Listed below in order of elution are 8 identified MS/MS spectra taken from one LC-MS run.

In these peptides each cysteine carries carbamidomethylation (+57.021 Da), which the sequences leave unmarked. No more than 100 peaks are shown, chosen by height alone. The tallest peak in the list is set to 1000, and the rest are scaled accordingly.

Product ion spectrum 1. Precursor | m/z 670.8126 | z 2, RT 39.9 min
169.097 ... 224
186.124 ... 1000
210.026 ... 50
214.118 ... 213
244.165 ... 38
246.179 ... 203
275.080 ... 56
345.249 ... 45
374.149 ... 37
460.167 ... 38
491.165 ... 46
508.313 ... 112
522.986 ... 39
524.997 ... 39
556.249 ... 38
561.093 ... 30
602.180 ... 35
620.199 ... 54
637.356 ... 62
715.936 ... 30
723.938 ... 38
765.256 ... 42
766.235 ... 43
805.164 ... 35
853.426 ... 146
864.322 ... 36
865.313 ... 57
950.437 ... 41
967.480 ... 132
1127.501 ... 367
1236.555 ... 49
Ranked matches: {"NVCNSEEYVVK": "confident, 99%"}
PTMs: only the fixed ones
Chemical formula: C56H89N15O21S
Share of listed intensity explained: 73%
Protein: Uncharacterized protein (LOC106570873, A0ABM3CXL7)
Peak identities: a(2) 186.124 | b(2) 214.118 | y(2) 246.179 | internal CN 275.080 | y(3) 345.249 | b(3) 374.149 | internal NSEE 460.167 | y(4) 508.313 | y(5) 637.356 | y(7) 853.426 | y(8)-NH3 950.437 | y(8) 967.480 | y(9) 1127.501

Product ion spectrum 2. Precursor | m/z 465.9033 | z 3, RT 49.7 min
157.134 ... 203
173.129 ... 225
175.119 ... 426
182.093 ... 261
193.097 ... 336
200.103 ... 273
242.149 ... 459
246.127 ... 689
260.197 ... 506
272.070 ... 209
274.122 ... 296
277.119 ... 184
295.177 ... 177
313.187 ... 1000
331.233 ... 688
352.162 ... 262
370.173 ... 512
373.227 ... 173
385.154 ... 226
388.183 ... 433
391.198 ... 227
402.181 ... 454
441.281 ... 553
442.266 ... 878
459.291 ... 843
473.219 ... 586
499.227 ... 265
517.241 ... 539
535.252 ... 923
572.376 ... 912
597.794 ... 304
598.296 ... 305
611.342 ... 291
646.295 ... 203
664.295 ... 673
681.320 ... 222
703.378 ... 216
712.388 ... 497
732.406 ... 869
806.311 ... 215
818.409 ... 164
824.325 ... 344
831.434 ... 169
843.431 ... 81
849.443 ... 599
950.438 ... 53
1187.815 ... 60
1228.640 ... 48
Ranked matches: {"KDGSFECIQAIK": "confident, 99%"}
PTMs: only the fixed ones
Chemical formula: C60H98N16O20S
Share of listed intensity explained: 68%
Peak identities: internal QA 200.103 | internal IQ 242.149 | internal CI-CO 246.127 | y(2) 260.197 | internal CI 274.122 | internal FE 277.119 | internal IQA 313.187 | y(3) 331.233 | b(4)-H2O 370.173 | b(4) 388.183 | internal CIQ 402.181 | y(4)-H2O 441.281 | y(4)-NH3 442.266 | y(4) 459.291 | internal CIQA 473.219 | b(5)-H2O 517.241 | b(5) 535.252 | y(5) 572.376 | b(6) 664.295 | y(6) 732.406 | b(7)-H2O 806.311 | b(7) 824.325 | y(7)-H2O 843.431

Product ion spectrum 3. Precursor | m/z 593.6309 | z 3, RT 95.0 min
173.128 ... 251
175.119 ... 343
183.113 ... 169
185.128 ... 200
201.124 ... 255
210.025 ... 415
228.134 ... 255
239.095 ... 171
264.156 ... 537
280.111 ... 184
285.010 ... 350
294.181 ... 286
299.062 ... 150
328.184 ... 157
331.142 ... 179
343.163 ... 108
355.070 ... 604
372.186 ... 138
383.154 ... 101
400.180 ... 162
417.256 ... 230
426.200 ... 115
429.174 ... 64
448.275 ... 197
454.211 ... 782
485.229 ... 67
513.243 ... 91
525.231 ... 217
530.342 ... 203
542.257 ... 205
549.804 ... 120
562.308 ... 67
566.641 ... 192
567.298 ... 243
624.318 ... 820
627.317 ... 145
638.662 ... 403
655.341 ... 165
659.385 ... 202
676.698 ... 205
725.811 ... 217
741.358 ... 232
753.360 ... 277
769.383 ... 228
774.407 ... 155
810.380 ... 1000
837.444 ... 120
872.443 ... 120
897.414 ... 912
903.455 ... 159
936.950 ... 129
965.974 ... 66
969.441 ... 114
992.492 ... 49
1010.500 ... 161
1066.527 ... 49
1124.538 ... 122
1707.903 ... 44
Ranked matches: {"AAINDGINLSGEGLCFK": "confident, 99%"}
PTMs: only the fixed ones
Chemical formula: C76H123N21O26S
Share of listed intensity explained: 44%
Peak identities: y(2) 294.181 | internal GLC 331.142 | internal IND 343.163 | internal NLSG 372.186 | internal INDG 400.180 | y(3) 454.211 | b(6)-NH3 525.231 | b(6) 542.257 | y(4) 567.298 | y(5) 624.318 | b(7) 655.341 | y(6) 753.360 | b(8) 769.383 | y(7) 810.380 | y(8) 897.414 | y(9)-H2O 992.492 | y(9) 1010.500 | y(10) 1124.538

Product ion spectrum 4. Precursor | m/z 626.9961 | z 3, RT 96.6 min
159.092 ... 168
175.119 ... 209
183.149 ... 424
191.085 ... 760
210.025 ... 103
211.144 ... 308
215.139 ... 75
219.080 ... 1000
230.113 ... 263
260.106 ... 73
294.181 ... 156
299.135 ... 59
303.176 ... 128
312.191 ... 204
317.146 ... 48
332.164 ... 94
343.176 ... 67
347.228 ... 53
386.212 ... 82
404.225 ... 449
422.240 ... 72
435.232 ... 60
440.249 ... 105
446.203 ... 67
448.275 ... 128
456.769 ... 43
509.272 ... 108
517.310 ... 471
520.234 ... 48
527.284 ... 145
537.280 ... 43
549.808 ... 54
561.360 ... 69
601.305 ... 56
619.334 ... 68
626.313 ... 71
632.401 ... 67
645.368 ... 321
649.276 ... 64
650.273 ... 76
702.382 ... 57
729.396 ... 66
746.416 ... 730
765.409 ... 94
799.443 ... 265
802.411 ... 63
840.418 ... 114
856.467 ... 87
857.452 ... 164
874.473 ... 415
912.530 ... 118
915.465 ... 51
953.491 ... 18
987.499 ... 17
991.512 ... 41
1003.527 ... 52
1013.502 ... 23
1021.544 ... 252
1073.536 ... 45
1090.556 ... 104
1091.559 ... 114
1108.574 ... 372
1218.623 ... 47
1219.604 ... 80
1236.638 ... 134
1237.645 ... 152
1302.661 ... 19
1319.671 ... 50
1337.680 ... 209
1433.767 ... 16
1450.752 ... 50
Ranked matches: {"SMIPLTQSFQTQLTQR": "confident, 99%"}
PTMs: none
Chemical formula: C81H135N23O26S
Share of listed intensity explained: 77%
Peak identities: y(1) 175.119 | internal IP-CO 183.149 | a(2) 191.085 | internal IP 211.144 | internal LT 215.139 | b(2) 219.080 | internal TQ 230.113 | internal PLT-H2O 294.181 | internal TQS-H2O 299.135 | y(2) 303.176 | internal PLT 312.191 | internal TQS 317.146 | b(3) 332.164 | y(3)-H2O 386.212 | y(3) 404.225 | internal PLTQ 440.249 | y(4) 517.310 | internal PLTQS 527.284 | y(5) 645.368 | y(6) 746.416 | y(13)-H2O^2 765.409 | y(7)-H2O 856.467 | y(7)-NH3 857.452 | y(7) 874.473 | b(9)-H2O 987.499 | y(8)-H2O 1003.527 | y(8) 1021.544 | y(9)-H2O 1090.556 | y(9)-H2O M+1 1091.559 | y(9) 1108.574 | y(10)-H2O 1218.623 | y(10)-NH3 1219.604 | y(10) 1236.638 | y(10) M+1 1237.645 | y(11)-H2O 1319.671 | y(11) 1337.680 | y(12) 1450.752

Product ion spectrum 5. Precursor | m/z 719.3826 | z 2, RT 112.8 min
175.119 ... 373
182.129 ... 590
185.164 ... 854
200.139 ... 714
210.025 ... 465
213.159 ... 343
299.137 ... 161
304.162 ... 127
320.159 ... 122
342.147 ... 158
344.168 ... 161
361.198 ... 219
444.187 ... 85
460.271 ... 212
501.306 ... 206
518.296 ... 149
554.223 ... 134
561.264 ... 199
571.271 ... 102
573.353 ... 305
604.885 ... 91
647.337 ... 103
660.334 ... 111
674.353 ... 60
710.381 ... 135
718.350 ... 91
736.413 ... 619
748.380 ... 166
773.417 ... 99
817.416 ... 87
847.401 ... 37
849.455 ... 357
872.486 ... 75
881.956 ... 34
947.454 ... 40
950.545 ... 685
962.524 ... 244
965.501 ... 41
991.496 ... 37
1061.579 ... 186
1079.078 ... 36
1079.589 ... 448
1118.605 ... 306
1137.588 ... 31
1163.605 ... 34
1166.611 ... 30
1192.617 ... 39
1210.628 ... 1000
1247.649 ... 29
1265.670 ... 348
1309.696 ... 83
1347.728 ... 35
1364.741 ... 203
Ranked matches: {"QVMETLYLVWR": "confident, 99%"}
PTMs: none
Chemical formula: C67H104N16O17S
Share of listed intensity explained: 46%
Protein: N-acetylmuramoyl-L-alanine amidase (LOC106564993, A0A1S3L7S4)
Peak identities: y(1) 175.119 | a(2) 200.139 | b(3)-NH3 342.147 | y(2)-NH3 344.168 | y(2) 361.198 | y(3) 460.271 | y(4) 573.353 | parent-H2O^2 710.381 | y(5) 736.413 | b(7)-H2O 847.401 | y(7) 950.545 | y(8)-H2O 1061.579 | y(8) 1079.589 | y(9)-H2O 1192.617 | y(9) 1210.628 | y(10) 1309.696
Likely also present: IVTGTGYVVFGVITTENEKK/3 at m/z 719.06, with b(2) 213.159 | y(4) 518.296 | y(5) 647.337 | y(6) 748.380 | y(10) 1118.605 | y(11) 1265.670 | y(12) 1364.741

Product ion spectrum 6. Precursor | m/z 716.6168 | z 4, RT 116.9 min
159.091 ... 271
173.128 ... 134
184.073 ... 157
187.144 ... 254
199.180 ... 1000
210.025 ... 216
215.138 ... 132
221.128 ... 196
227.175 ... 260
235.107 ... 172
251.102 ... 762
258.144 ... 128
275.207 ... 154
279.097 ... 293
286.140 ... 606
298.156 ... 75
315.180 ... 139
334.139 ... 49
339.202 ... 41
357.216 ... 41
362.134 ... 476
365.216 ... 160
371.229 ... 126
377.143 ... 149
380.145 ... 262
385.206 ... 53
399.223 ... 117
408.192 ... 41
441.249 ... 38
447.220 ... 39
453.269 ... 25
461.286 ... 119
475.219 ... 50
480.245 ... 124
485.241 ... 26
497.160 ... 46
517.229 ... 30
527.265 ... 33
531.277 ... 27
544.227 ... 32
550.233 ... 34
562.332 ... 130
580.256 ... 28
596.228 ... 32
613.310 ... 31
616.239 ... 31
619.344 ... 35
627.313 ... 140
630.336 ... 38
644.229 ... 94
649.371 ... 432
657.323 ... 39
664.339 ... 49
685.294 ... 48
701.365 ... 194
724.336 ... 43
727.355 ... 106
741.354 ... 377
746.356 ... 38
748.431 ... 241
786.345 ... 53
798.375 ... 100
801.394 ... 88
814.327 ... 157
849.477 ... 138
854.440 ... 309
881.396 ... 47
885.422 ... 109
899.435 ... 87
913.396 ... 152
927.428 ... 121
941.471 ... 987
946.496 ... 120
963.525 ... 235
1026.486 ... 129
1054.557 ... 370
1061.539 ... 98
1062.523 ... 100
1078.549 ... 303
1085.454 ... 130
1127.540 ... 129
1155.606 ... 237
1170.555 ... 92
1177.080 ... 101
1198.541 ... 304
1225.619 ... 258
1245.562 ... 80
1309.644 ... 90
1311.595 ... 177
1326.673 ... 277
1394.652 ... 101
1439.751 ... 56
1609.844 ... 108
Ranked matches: {"ILGDLVEDDHFGLITFDNTVSTWKK": "confident, 99%"}
PTMs: none
Chemical formula: C131H199N31O41
Share of listed intensity explained: 36%
Protein: Inter-alpha-trypsin inhibitor heavy chain H3 isoform X1 (LOC106583443, A0A1S3P657)
Peak identities: imm(W) 159.091 | a(2) 199.180 | b(2) 227.175 | y(2) 275.207 | internal LGD 286.140 | a(4) 371.229 | internal FDN 377.143 | internal GDLV 385.206 | b(4) 399.223 | y(3) 461.286 | internal EDDH 497.160 | y(4) 562.332 | y(10)^2 613.310 | y(5) 649.371 | y(6) 748.431 | y(7) 849.477 | y(8)-NH3 946.496 | y(8) 963.525 | y(18)^2 1062.523 | y(9) 1078.549 | y(10) 1225.619 | y(11)-NH3 1309.644 | y(11) 1326.673 | y(12) 1439.751 | y(14) 1609.844

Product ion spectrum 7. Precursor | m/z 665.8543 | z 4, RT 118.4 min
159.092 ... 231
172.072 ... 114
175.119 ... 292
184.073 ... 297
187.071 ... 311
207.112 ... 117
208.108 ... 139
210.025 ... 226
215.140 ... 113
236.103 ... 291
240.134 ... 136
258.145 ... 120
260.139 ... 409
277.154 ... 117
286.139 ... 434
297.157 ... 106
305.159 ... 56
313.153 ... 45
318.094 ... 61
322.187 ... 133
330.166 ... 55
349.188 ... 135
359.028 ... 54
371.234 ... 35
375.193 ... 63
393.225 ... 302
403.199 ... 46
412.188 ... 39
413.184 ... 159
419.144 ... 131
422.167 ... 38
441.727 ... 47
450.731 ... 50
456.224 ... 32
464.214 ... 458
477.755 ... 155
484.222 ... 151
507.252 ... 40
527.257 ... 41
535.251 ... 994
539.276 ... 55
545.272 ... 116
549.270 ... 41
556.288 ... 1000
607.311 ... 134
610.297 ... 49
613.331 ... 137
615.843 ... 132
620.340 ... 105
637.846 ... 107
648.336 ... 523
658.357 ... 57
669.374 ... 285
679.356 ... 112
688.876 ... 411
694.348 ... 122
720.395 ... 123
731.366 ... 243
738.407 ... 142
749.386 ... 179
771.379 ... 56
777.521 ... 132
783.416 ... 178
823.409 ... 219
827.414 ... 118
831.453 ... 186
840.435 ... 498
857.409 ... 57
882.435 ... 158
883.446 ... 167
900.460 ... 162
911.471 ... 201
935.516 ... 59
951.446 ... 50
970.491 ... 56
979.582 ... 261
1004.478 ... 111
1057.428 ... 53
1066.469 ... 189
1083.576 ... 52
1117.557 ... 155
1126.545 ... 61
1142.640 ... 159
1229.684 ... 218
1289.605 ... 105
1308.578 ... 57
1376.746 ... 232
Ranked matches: {"TWKELANGVDAVFSYSDKIYIIK": "fairly confident, 90%"}
PTMs: none
Chemical formula: C125H190N28O36
Share of listed intensity explained: 25%
Protein: Hemopexin (hpxb, A0A1S3MVQ2)
Peak identities: imm(W) 159.092 | a(2) 260.139 | internal VDA 286.139 | b(8)-H2O^2 441.727 | b(8)^2 450.731 | b(4)-H2O 527.257 | b(4) 545.272 | b(10)-NH3^2 549.270 | b(5) 658.357 | y(11)^2 688.876 | y(12)^2 738.407 | y(6) 777.521 | y(14)^2 831.453 | b(8)-H2O 882.435 | b(8)-NH3 883.446 | b(8) 900.460 | y(8) 979.582 | y(9) 1142.640 | y(10) 1229.684 | y(11) 1376.746

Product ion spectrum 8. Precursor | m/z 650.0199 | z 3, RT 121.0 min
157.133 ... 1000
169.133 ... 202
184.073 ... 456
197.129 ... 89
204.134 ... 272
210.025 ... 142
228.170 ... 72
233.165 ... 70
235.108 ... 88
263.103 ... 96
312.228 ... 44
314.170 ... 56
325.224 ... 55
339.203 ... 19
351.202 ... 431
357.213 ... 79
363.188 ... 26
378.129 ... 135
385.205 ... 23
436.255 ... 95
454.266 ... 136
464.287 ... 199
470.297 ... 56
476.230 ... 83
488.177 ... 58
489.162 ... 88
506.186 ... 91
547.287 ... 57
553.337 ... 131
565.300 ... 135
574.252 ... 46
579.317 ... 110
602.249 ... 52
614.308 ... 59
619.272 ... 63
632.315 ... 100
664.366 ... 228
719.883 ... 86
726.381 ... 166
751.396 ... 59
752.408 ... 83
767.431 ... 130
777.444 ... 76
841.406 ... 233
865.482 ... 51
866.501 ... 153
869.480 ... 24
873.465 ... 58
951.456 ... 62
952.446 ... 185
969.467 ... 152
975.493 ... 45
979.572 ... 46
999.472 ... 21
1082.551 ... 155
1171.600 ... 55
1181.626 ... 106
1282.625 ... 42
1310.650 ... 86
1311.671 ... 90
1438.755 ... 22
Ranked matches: {"AIEPVKEVIQDFDIFGK": "confident, 99%"}
PTMs: none
Chemical formula: C91H142N20O27
Share of listed intensity explained: 69%
Protein: Apolipoprotein B-100 isoform X1 (apobb.1, A0A1S3M8X5)
Peak identities: a(2) 157.133 | internal PV-CO 169.133 | internal PV 197.129 | y(2) 204.134 | internal VK 228.170 | internal DF-CO 235.108 | internal DF 263.103 | b(3) 314.170 | internal PVK 325.224 | internal VKE-H2O 339.203 | y(3) 351.202 | internal VKE 357.213 | internal DFD 378.129 | internal EPVK 454.266 | y(4) 464.287 | internal KEVI 470.297 | y(8)-H2O^2 476.230 | internal QDFD 506.186 | internal PVKEV 553.337 | y(5) 579.317 | y(12)^2 719.883 | y(6) 726.381 | b(7) 767.431 | y(7) 841.406 | b(8) 866.501 | y(15)-H2O^2 873.465 | y(8)-H2O 951.456 | y(8)-NH3 952.446 | y(8) 969.467 | b(9) 979.572 | y(9) 1082.551 | y(10) 1181.626 | y(11) 1310.650 | y(12) 1438.755
Likely also present: VVLVSFQSGYIFIQTDK/3 at m/z 648.69, with b(3) 312.228 | y(3) 363.188 | y(6) 751.396 | y(10) 1171.600

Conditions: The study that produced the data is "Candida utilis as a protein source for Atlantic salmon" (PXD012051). The sample material stems from Salmo salar. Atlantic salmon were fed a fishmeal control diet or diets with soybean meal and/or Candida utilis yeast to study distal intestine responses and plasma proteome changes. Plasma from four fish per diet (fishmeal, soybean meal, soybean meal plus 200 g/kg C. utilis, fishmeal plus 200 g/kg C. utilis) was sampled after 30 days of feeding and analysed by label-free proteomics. Sample details: material: blood plasma. Protease: trypsin. Measured on Q Exactive.